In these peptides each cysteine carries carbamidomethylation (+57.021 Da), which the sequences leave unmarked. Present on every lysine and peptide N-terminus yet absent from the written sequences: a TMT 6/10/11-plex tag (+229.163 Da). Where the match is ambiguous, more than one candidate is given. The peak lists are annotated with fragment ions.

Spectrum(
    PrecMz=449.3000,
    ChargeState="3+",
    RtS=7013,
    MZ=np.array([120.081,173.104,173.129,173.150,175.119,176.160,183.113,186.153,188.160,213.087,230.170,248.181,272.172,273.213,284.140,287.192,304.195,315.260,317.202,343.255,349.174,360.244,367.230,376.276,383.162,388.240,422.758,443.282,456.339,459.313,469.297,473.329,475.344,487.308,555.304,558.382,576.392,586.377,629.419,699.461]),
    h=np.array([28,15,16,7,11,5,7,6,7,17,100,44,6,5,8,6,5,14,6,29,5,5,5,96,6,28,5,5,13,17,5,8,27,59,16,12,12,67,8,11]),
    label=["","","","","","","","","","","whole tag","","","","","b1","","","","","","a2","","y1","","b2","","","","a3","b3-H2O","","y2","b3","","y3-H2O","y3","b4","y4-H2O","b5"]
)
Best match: GTVVLATVK (99%)
Modified residues: only the fixed ones
Chemical formula: C56[13C]8H114N12[15N]2O16
Calculated mass: 1344.8746 Da
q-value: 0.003
Observed mass: 1344.878 Da
Order not fixed by the main ion series: none

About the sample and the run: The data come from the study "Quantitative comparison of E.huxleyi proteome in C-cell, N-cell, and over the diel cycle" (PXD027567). Sample source (organism): Emiliania huxleyi. Protease used: trypsin. Recorded with HCD fragmentation (instrument: Q Exactive HF).